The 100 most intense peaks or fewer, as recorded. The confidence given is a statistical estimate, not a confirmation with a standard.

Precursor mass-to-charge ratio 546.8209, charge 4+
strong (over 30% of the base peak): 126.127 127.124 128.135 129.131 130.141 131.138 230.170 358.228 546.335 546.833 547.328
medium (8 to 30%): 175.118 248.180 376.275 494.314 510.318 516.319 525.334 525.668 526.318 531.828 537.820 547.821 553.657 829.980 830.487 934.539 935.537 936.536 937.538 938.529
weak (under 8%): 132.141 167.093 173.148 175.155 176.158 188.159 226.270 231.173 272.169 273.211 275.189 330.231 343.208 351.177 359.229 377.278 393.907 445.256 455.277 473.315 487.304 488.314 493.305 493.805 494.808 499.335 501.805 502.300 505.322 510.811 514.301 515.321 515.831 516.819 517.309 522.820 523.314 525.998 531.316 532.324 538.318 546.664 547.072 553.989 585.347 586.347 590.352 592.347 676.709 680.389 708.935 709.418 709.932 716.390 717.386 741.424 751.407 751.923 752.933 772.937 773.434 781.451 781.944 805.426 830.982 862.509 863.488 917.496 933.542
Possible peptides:
1. (+229.16)-QPAPGPVEK(+229.16)PPREPAR (prob. 99%)
Calculated mass: 2183.2581 Da
Precursor mass error: -1.6 ppm
Matched intensity: 47%
Bond coverage: 8 of 15
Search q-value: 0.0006
Protein match: Telomeric repeat-binding factor 2 (TERF2, Q15554)
Observed mass: 2183.254 Da
Fragment annotation: 175.12 -> y1 +R | 343.21 -> y3 +PA | 590.35 -> y8(2+) | 393.91 -> y8(3+) | 752.93 -> y11(2+) +PVE | 502.30 -> y11(3+) | 781.45 -> y12(2+) +G | 829.98 -> y13(2+) +P | 553.66 -> y13(3+) | 358.23 -> b1 +(+229.16)-Q | 455.28 -> b2 +P | 526.32 -> b3 +A | 680.39 -> b5 +PG | 805.43 -> y7-NH3 | 772.94 -> y12-NH3(2+) | 330.23 -> a1 | 230.17 -> tag ion | 126.13 -> tag reporter | 127.12 -> tag reporter | 128.14 -> tag reporter | 129.13 -> tag reporter | 130.14 -> tag reporter | 131.14 -> tag reporter | 132.14 -> tag reporter+i | 231.17 -> tag ion+i | 359.23 -> b1+i | 553.99 -> y13(3+)+i | 773.43 -> y12-NH3(2+)+i | 830.49 -> y13(2+)+i | 830.98 -> y13(2+)+2i

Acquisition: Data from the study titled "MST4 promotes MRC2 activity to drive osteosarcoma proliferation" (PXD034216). Sample: Homo sapiens. Experimental condition: strain: SaOS-2; material: osteosarcoma cells; tmt mix: MST4 overexpression and empty vector control, three replicates each. Digested with trypsin. Mass spectrometer: Orbitrap Fusion. Fragmentation method: HCD.